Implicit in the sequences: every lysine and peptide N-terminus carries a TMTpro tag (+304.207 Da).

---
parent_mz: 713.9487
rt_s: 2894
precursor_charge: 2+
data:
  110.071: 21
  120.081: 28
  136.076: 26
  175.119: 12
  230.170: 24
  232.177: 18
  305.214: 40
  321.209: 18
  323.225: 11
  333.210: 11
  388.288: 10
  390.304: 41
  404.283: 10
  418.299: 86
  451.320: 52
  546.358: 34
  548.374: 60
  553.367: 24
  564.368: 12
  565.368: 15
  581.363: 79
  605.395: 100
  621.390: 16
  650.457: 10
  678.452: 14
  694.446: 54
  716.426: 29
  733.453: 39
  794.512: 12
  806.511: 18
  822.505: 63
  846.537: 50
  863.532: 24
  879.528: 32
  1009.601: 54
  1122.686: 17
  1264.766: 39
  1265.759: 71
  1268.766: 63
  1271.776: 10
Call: not identified
Neutral mass: 1425.883 Da

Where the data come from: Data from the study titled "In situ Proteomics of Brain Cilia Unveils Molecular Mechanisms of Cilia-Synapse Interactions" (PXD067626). Sample: Mus musculus. Streptavidin bead enrichment of biotinylated proteins, on-bead trypsin digestion, TMTpro labelling, pooling, high-pH reversed-phase fractionation (6 or 12 fractions); nanoLC on Accucore C18 with FAIMS on Orbitrap Exploris 480 or Ascend, HCD MS2. Conditions of this sample: extract: streptavidin-enriched biotinylated proteins; fraction: fraction 2. Proteolysis: trypsin. Fragmentation was carried out by HCD.